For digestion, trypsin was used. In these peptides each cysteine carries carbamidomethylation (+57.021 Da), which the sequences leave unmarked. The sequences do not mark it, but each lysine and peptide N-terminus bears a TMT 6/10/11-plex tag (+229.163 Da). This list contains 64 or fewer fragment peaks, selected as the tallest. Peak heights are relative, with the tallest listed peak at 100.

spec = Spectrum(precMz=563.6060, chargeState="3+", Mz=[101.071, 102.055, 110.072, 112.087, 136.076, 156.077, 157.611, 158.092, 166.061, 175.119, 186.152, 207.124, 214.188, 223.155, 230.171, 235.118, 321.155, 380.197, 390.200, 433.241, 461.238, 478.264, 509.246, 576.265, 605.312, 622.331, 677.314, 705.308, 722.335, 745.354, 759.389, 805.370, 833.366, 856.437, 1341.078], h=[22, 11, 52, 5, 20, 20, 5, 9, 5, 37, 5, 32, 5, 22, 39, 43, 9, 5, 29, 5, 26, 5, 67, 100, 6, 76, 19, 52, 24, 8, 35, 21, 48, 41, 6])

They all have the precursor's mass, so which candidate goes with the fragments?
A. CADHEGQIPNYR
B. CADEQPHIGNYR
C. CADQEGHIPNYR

The answer is B. How many b and y ions does each candidate match? 4 for A, 11 for B and 6 for C.

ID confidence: very strong, 99%
Matched peaks:
m/z 175.119: y1
m/z 509.246: y4
m/z 622.331: y5
m/z 759.389: y6
m/z 380.197: y6++
m/z 856.437: y7
m/z 390.200: b1
m/z 461.238: b2
m/z 576.265: b3
m/z 705.308: b4
m/z 833.366: b5
m/z 158.092: y1-NH3
m/z 321.155: y2-NH3
m/z 433.241: a2
m/z 677.314: a4
m/z 805.370: a5
m/z 207.124: int(PH-CO)
m/z 235.118: int(PH)
m/z 101.071: Imm-Q
m/z 102.055: Imm-E
m/z 110.072: Imm-H
m/z 112.087: Imm-R-NH3
m/z 136.076: Imm-Y
m/z 230.171: tag ion